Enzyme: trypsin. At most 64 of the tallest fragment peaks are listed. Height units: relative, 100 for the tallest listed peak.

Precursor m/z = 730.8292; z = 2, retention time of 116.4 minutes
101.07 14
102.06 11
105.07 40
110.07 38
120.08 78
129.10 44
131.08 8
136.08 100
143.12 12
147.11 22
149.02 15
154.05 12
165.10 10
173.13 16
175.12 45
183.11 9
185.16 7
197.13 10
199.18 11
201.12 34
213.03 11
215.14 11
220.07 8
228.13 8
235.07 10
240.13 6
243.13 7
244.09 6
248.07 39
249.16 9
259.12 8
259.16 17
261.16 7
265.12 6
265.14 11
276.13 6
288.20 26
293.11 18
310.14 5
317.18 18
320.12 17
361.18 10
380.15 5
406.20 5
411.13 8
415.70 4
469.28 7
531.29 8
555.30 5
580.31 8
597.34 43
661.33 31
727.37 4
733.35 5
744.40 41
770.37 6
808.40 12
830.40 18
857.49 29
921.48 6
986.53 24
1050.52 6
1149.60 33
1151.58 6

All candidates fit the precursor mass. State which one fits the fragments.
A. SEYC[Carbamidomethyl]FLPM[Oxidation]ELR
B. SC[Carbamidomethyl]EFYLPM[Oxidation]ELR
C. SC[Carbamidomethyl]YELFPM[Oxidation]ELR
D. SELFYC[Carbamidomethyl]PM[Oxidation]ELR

C fits best.

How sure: 99%
Explained peaks:
175.12: y1 +R
288.20: y2 +L
661.33: y5 +PM[Oxidation]E
808.40: y6 +F
921.48: y7 +L
1050.52: y8 +E
248.07: b2 +SC[Carbamidomethyl]
411.13: b3 +Y
597.34: y5-CH4SO
744.40: y6-CH4SO
857.49: y7-CH4SO
986.53: y8-CH4SO
1149.60: y9-CH4SO
220.07: a2
406.20: int. YEL
102.06: E immonium
120.08: F immonium
136.08: Y immonium